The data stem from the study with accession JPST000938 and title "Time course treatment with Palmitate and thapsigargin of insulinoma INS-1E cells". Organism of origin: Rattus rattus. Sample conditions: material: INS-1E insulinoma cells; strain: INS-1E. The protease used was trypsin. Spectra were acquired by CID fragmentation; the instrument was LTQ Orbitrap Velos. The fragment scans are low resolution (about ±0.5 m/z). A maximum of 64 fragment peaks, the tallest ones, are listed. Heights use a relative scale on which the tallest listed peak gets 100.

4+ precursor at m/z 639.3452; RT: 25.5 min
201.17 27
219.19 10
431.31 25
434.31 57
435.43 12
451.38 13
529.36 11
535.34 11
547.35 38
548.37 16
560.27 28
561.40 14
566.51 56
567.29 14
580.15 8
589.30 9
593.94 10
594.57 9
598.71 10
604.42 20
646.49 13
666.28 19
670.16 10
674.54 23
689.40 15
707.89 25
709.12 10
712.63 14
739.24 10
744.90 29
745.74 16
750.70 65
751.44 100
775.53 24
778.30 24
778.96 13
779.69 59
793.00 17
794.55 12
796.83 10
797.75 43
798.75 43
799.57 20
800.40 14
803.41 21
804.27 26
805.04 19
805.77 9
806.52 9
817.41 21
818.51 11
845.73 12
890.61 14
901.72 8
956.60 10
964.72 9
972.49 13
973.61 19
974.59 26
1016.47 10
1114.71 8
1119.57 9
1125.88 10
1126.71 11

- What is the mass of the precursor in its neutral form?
  It is 2553.352 Da, since (m/z − 1.00728) × 4 gives that value.

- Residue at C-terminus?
  R, arginine.

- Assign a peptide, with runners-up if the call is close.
  [iTRAQ8plex]-ELVEK[iTRAQ8plex]SEASRQEEQQR
Reliability: 0.99
Also possible: none

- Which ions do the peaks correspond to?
  b14^3: 751.44
b1: 434.31
y9^2: 566.51
b2: 547.35
y4: 560.27
y3: 431.31
b4: 775.53
y11^2: 674.54
y6: 817.41
b5^2: 604.42
y7: 973.61
b2 isotope: 548.37
y5: 689.40
b7^2: 712.63
y12^2: 890.61
b3: 646.49
b1 isotope: 435.43
b2-H2O: 529.36
y6 isotope: 818.51
b14^2: 1126.71
y9-NH3: 1114.71

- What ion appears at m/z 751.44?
  m/z 751.44 represents b14^3, namely the first 14 residues (ELVEKSEASRQEEQ), charge 3+.